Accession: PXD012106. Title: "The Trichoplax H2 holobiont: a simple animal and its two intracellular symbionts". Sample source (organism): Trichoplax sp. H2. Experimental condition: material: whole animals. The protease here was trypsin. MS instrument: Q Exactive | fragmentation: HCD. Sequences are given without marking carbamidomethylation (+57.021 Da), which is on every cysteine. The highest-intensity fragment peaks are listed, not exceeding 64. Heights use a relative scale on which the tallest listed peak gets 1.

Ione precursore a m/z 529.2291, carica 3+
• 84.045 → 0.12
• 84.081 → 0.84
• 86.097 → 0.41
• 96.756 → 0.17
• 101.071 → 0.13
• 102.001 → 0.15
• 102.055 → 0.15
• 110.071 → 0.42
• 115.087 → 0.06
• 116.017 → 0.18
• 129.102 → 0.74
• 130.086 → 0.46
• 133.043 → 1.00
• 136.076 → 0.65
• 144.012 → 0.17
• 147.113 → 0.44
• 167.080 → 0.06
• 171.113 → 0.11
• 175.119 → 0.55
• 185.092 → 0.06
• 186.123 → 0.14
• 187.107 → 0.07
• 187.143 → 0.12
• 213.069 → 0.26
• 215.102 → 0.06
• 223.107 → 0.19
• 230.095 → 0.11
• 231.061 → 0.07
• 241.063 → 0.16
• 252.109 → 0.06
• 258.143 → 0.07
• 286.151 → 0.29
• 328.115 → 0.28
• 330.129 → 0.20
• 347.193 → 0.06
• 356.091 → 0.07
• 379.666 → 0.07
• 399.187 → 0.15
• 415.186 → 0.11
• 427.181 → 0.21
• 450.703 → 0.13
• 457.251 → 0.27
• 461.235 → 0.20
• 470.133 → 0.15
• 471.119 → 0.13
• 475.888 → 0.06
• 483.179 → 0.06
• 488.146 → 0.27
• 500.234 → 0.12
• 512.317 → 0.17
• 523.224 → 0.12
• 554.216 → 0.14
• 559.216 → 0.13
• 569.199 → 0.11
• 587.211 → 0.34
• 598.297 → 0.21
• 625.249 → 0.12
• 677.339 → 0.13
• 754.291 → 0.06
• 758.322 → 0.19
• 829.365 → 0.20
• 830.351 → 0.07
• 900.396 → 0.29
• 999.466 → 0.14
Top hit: CPDDVVAACHNAEK, probability 0.99
Modified residues: only the fixed ones
Error: -0.4 ppm
Matched intensity: 61%
Backbone bonds with an ion: 10 of 13
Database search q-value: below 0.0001
Observed mass: 1584.665 Da
Order not fixed by the main ion series: P2-D4, A12-E13
Fragment ions:
• 84.045 → 0.12 immonium E-H2O
• 84.081 → 0.84 immonium K-NH3
• 86.097 → 0.41 n/a
• 96.756 → 0.17 n/a
• 101.071 → 0.13 n/a
• 102.001 → 0.15 n/a
• 102.055 → 0.15 immonium E
• 110.071 → 0.42 immonium H
• 115.087 → 0.06 n/a
• 116.017 → 0.18 n/a
• 129.102 → 0.74 y1-H2O
• 130.086 → 0.46 y1-NH3
• 133.043 → 1.00 a1
• 136.076 → 0.65 n/a
• 144.012 → 0.17 n/a
• 147.113 → 0.44 y1
• 167.080 → 0.06 n/a
• 171.113 → 0.11 n/a
• 175.119 → 0.55 n/a
• 185.092 → 0.06 n/a
• 186.123 → 0.14 n/a
• 187.107 → 0.07 n/a
• 187.143 → 0.12 n/a
• 213.069 → 0.26 n/a
• 215.102 → 0.06 n/a
• 223.107 → 0.19 n/a
• 230.095 → 0.11 a2
• 231.061 → 0.07 n/a
• 241.063 → 0.16 n/a
• 252.109 → 0.06 n/a
• 258.143 → 0.07 y2-H2O
• 286.151 → 0.29 n/a
• 328.115 → 0.28 internal-PDD
• 330.129 → 0.20 internal-DDV
• 347.193 → 0.06 y3
• 356.091 → 0.07 n/a
• 379.666 → 0.07 y6++
• 399.187 → 0.15 n/a
• 415.186 → 0.11 y7++
• 427.181 → 0.21 internal-PDDV
• 450.703 → 0.13 y8++
• 457.251 → 0.27 n/a
• 461.235 → 0.20 y4
• 470.133 → 0.15 b4-H2O
• 471.119 → 0.13 n/a
• 475.888 → 0.06 y13+++
• 483.179 → 0.06 internal-ACHN
• 488.146 → 0.27 b4
• 500.234 → 0.12 y9++
• 512.317 → 0.17 n/a
• 523.224 → 0.12 precursor-H2O+++
• 554.216 → 0.14 b10-H2O++
• 559.216 → 0.13 a5
• 569.199 → 0.11 b5-H2O
• 587.211 → 0.34 b5
• 598.297 → 0.21 y5
• 625.249 → 0.12 n/a
• 677.339 → 0.13 n/a
• 754.291 → 0.06 n/a
• 758.322 → 0.19 y6
• 829.365 → 0.20 y7
• 830.351 → 0.07 n/a
• 900.396 → 0.29 y8
• 999.466 → 0.14 y9